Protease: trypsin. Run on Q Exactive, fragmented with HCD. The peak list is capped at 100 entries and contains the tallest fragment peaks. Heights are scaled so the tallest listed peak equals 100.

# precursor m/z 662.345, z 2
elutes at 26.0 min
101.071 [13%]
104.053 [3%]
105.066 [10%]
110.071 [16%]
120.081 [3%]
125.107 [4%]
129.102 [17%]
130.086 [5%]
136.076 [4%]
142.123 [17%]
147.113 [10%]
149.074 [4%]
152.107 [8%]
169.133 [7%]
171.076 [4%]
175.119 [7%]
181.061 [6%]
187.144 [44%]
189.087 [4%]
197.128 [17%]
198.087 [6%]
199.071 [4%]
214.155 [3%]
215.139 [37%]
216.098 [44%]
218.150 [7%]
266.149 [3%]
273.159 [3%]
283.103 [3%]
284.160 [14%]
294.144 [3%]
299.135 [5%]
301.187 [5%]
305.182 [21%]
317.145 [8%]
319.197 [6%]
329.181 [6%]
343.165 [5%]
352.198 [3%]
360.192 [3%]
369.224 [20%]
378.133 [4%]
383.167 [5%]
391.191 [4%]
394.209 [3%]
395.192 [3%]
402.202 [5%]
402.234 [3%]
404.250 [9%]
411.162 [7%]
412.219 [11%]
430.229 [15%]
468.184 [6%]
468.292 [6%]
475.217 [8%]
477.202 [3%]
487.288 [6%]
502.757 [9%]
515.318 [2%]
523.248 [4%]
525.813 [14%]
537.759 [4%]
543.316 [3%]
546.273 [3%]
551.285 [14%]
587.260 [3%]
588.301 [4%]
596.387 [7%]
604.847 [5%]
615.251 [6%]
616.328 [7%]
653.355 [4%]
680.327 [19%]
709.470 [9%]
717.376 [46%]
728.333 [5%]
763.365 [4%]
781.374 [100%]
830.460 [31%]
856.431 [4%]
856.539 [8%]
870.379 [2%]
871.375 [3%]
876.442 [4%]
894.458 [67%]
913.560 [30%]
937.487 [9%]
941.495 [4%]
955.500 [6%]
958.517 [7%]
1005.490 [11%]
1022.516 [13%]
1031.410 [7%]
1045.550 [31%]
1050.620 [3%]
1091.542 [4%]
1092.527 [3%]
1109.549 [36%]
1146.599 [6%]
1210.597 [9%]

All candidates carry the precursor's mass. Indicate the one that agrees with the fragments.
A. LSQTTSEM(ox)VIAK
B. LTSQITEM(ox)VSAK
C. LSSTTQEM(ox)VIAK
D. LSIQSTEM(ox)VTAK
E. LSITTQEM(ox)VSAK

Answer: B

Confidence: confident, 99%
Peak identities: imm. Q = 101.071 | imm. M = 104.053 | y1-H2O = 129.102 | y1-NH3 = 130.086 | y1 = 147.113 | TS-H2O internal = 171.076 | a2 = 187.144 | TS internal = 189.087 | b2-H2O = 197.128 | SQ-H2O internal = 198.087 | b2 = 215.139 | SQ internal = 216.098 | y2 = 218.150 | b3-H2O = 284.160 | TSQ-H2O internal = 299.135 | y3 = 305.182 | TSQ internal = 317.145 | SQI internal = 329.181 | TEM(ox) internal = 378.133 | y7^2 = 391.191 | a4 = 402.234 | y4 = 404.250 | b4-H2O = 412.219 | b4 = 430.229 | TEM(ox)V internal = 477.202 | y5-CH4SO = 487.288 | y9-H2O^2 = 502.757 | a5 = 515.318 | b5 = 543.316 | y10-H2O^2 = 546.273 | y5 = 551.285 | y6-CH4SO = 616.328 | y6 = 680.327 | y7-CH4SO = 717.376 | y7-H2O = 763.365 | y7 = 781.374 | y8-CH4SO = 830.460 | y8-H2O = 876.442 | y8 = 894.458 | y9-CH4SO = 958.517 | y9-NH3 = 1005.490 | y9 = 1022.516 | y10-CH4SO = 1045.550 | y10-H2O = 1091.542 | y10-NH3 = 1092.527 | y10 = 1109.549 | y11-CH4SO = 1146.599 | y11 = 1210.597